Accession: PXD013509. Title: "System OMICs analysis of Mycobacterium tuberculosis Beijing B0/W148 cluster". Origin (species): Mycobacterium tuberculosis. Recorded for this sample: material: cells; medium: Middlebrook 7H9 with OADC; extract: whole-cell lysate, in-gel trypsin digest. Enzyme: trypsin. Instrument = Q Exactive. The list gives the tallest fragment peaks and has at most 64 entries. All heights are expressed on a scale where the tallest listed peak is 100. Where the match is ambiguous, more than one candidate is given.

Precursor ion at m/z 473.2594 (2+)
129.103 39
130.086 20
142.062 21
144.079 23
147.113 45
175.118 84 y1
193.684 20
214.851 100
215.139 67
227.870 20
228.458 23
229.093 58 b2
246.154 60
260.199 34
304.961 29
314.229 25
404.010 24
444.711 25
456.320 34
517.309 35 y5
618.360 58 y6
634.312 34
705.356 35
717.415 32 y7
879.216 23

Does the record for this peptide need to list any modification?
No, none to report.

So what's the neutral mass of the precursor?
The m/z less the proton mass (1.00728), all multiplied by 2, is 944.504 Da.

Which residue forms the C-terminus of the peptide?
R = arginine.

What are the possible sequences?
1. NNVTAAISR: secure